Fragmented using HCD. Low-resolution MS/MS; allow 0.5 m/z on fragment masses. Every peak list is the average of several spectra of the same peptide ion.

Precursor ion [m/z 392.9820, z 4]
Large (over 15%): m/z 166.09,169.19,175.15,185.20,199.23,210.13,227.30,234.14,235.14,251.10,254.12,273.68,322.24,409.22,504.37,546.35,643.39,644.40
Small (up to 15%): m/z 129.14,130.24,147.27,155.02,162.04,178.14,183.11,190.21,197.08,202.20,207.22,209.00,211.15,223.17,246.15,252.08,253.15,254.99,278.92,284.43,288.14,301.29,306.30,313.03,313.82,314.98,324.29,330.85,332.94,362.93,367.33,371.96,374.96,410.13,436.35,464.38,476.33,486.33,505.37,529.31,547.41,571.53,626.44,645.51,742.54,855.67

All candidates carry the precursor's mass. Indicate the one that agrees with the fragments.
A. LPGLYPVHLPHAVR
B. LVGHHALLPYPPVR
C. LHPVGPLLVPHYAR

Option C: LHPVGPLLVPHYAR.

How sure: 99%
Peaks accounted for:
- y(1), 175.15
- a(2), 223.17
- y(2), 246.15
- b(2), 251.10
- y(4)(2+), 273.68
- b(6)(2+), 301.29
- y(5)(2+), 322.24
- y(3), 409.22
- y(3) isotope, 410.13
- a(5) or y(8)-NH3(2+), 476.33
- b(5), 504.37
- b(5) isotope, 505.37
- y(4)-NH3, 529.31
- y(4), 546.35
- y(4) isotope, 547.41
- y(5), 643.39
- y(5) isotope, 644.40
- y(6), 742.54
- y(7), 855.67